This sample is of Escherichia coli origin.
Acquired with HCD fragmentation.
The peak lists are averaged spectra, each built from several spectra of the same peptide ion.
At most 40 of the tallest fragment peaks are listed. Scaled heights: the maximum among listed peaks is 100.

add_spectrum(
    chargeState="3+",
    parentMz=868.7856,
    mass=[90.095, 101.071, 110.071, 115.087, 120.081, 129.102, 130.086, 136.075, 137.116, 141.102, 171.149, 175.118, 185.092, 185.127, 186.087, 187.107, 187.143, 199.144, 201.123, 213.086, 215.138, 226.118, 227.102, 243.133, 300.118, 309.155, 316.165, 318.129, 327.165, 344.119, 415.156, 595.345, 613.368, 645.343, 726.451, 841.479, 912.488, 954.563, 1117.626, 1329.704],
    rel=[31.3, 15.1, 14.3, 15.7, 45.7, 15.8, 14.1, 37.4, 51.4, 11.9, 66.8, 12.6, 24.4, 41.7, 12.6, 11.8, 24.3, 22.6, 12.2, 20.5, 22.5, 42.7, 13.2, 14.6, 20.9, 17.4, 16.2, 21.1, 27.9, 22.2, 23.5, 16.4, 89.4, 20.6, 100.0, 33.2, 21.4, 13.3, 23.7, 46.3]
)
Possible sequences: {"VVNDNAPQTAK[Label:13C(6)15N(2)]EPDYLDIPAFLR[Label:13C(6)15N(4)]": "strong, 90%"}
Elemental formula: C104[13C]12H180N24[15N]6O37
Monoisotopic mass: 2603.3350 Da
Share of listed intensity explained: 68%
Protein match: Cell division protein FtsZ (ftsZ, P0A9A6)
Organism: Escherichia coli
Residues whose order the peaks leave open: N3-E12, P13-D14, P19-L22
Ion assignments: y1 = 185.127, y5 = 613.368, y6 = 726.451, y7 = 841.479, y8 = 954.563, y9 = 1117.626, y11 = 1329.704, b2 = 199.144, a2 = 171.149, internal-PD-28 = 185.092, internal-NA = 186.087, internal-PD = 213.086, internal-PQ = 226.118, internal-EP = 227.102, internal-PQT-18 = 309.155, internal-PAF = 316.165, internal-PQT = 327.165, internal-NDN = 344.119, internal-NDNA = 415.156, immonium Q = 101.071, immonium F = 120.081, immonium Y = 136.075